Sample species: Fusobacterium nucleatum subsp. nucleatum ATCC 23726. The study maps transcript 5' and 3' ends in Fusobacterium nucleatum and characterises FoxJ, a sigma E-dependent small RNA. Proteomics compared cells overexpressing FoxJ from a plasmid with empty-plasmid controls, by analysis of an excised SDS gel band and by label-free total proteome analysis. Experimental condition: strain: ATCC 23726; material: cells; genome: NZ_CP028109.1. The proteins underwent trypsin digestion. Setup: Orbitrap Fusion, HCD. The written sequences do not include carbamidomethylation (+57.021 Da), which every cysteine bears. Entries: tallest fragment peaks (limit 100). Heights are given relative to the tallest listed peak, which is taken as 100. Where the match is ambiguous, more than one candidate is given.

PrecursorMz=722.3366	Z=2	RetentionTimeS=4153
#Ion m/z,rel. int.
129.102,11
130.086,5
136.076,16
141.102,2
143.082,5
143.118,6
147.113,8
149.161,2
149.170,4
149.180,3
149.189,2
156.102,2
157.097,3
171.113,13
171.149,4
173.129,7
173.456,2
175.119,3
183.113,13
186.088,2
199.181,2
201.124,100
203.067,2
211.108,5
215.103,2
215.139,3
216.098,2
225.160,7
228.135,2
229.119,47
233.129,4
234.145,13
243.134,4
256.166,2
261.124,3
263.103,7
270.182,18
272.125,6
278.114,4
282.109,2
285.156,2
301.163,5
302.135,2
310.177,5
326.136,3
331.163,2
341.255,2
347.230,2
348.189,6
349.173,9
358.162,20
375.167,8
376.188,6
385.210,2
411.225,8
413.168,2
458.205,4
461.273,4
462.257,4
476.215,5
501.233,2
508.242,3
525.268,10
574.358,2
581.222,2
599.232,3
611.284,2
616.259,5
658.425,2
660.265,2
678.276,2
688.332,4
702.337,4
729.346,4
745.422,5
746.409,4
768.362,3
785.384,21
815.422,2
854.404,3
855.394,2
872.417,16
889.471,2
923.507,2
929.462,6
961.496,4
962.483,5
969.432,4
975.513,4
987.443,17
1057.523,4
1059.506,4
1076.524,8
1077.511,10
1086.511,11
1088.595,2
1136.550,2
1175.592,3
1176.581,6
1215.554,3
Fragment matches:
y_1 +K 147.113
y_2 +Y 310.177
y_3 +T 411.225
y_4 +N 525.268
y_5 +Y 688.332
y_6 +P 785.384
y_7 +S 872.417
y_8 +D 987.443
y_9 +V 1086.511
y_10 +E 1215.554
b_2 +DL 229.119
b_3 +E 358.162
y_1-H2O 129.102
y_1-NH3 130.086
y_4-NH3 508.242
y_6-NH3 768.362
y_7-H2O 854.404
y_7-NH3 855.394
y_8-H2O 969.432
b_2-H2O 211.108
a_2 201.124
int(DS) 203.067
int(VD) 215.103
int(LE-CO) 215.139
int(NT) 216.098
int(PY-CO) 233.129
int(LE) 243.134
int(PY) 261.124
int(YN) 278.114
int(VDS) 302.135
int(PYN) 375.167
int(PYNT) 476.215
imm(Y) 136.076
Putative peptide: DLEVDSPYNTYK (very high)
Molecular formula: C64H94N14O24
Calculated monoisotopic mass: 1442.6565 Da
Error: +1.5 ppm
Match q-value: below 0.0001
Protein match: Endolytic murein transglycosylase (mltG, D5RDE2)
Species: Fusobacterium nucleatum
Residues the ladder does not order: D1-L2
Probable co-eluting peptide: IGVVDSEGNLINSK, charge 2, m/z 722.89; its peaks: b_2 171.113, y_2 234.145, b_3 270.182, y_3 348.189, y_4 461.273, y_5 574.358, y_7 745.422, y_9 961.496, y_10 1076.524, y_11 1175.592